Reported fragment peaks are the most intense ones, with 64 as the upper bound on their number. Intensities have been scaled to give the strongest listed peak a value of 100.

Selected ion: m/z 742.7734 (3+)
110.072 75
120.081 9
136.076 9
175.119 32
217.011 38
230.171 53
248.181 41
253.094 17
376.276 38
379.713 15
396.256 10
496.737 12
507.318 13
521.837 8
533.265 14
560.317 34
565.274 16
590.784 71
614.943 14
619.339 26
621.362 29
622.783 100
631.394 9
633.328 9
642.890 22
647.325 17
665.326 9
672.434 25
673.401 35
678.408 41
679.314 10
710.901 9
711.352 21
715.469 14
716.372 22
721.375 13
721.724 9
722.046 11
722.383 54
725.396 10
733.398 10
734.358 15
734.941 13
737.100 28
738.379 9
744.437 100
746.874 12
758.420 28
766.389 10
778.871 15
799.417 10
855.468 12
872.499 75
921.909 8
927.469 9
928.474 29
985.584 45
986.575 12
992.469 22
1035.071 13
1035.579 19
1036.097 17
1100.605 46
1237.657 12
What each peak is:
376.28,y1+
507.32,y2+
621.36,y3+
758.42,y4+
379.71,y4++
521.84,b6++
642.89,b8++
678.41,b9++
737.10,precursor-NH3+++
110.07,Imm-H
230.17,intact tag
Proposed peptide: [+229.1629]-K[+229.1629]AALEAQNALHNMK[+229.1629] - secure
Modifications: a TMT 6/10/11-plex tag on the N-terminus, a TMT 6/10/11-plex tag on K1 and a TMT 6/10/11-plex tag on K14 | Molecular formula: C89[13C]12H171N24[15N]3O26S | Calculated mass: 2225.2923 Da | Share of listed intensity explained: 22% | Bond coverage: 7 of 13 | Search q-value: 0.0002 | Species: Rattus norvegicus | Precursor neutral mass: 2225.298 Da
Likely co-fragmented peptide: [+229.1629]-M[+15.9949]HTTFEHDIQALGTQVR, 3+, precursor 743.72. Ions: y1+ 175.12, y5+ 560.32, y6+ 673.40, y7+ 744.44, y8+ 872.50, y9+ 985.58, b6+ 992.47, y10+ 1100.61

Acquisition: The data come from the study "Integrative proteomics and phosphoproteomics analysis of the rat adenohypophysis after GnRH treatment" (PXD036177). This one is from Rattus norvegicus. Sample conditions: material: adenohypophysis; multiplexed conditions: negative control and GnRH (gonadorelin) treated. Proteins were digested with trypsin. The measurements used Q Exactive HF as the mass spectrometer and HCD for fragmentation.